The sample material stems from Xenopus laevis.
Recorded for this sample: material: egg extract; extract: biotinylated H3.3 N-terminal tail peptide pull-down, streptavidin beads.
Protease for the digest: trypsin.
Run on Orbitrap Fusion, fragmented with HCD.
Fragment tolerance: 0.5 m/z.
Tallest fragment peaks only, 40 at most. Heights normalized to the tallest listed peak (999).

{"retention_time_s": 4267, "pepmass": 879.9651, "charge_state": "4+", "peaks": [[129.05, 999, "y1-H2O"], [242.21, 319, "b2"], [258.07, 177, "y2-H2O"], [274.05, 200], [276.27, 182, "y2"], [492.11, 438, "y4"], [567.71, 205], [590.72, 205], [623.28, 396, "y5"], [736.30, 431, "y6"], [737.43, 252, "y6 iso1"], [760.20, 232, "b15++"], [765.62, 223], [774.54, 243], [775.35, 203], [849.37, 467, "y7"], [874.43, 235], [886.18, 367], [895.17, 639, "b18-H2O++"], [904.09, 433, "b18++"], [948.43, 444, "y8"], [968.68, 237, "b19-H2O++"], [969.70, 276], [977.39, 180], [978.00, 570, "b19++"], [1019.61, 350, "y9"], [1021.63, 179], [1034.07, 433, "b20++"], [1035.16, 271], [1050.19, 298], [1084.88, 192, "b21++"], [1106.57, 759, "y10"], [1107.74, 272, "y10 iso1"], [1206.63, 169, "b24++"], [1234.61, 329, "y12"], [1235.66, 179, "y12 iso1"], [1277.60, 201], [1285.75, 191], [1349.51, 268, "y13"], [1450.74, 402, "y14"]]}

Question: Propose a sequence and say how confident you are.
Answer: LKPAFIKPHGSVTAANSSFLTDGASAVLIMSEEK, near certain, 99%

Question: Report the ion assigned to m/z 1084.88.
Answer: The peak at m/z 1084.88 belongs to b21++, i.e. the first 21 residues (LKPAFIKPHGSVTAANSSFLT), charge 2+.

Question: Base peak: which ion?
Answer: m/z 129.05 is labelled y1-H2O, which refers to the last residue (K), charge 1+ after loss of water.